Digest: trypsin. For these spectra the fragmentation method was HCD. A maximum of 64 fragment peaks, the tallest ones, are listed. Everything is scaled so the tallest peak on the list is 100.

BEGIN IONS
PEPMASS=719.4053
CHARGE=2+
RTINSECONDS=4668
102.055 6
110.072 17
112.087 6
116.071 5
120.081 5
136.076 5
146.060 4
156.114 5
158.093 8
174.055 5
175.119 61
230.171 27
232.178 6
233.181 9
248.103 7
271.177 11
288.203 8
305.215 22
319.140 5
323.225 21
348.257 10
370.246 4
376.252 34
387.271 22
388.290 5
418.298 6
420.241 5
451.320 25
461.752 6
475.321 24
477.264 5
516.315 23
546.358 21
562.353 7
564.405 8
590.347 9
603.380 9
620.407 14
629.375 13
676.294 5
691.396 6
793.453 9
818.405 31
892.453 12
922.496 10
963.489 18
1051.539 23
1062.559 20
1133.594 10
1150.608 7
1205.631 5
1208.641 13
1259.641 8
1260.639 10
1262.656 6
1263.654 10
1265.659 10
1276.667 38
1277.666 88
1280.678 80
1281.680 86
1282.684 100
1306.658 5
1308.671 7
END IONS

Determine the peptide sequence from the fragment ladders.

With m/z 719.4053 and charge 2+, the precursor has a neutral mass of 1436.796 Da.

The y series is read from the C-terminus and starts from water plus a proton (19.018):
y1 175.119: +156.101 = R
y2 288.203: +113.084 = L/I
y3 387.271: +99.068 = V
y4 516.315: +129.044 = E
y 892.453: +376.138 = an unassigned stretch
y 963.489: +71.036 = A
y 1062.559: +99.070 = V
Interval from the last y ion to the full peptide (MH+): 375.24 = A with the terminal +304.21

b series, read from the N-terminus, beginning at a proton (1.007):
b1 376.252: +375.245 = A with the terminal +304.21
b2 475.321: +99.069 = V
b3 546.358: +71.037 = A
b4 603.380: +57.022 = G
b5 793.453: +190.073 = W(+3.99)
b6 922.496: +129.043 = E
b7 1051.539: +129.043 = E
b8 1150.608: +99.069 = V
Going from the last b ion to the whole peptide (MH+ minus water): 269.18 = possibly L/I + R (order not shown)

[TMTpro]-AVAGW[Trp->Kynurenin]EEVLR, calculated mass 1436.795 Da, is the peptide that was matched. The steps do not tell L from I, so the letters chosen there are not shown by the ladders.

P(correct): 0.90
Peak identities: 175.119: y1, 376.252: b1, 818.405: y6-NH3, 475.321: b2, 1051.539: b7, 516.315: y4, 305.215: whole tag, 387.271: y3, 546.358: b3, 1062.559: y9, 963.489: y8, 892.453: y7, 271.177: y2-NH3, 348.257: a1, 922.496: b6, 793.453: b5, 603.380: b4, 288.203: y2, 158.093: y1-NH3, 1150.608: b8, 102.055: imm(E), 112.087: imm(R-NH3), 319.140: int(AGW[Trp->Kynurenin]), 370.246: y3-NH3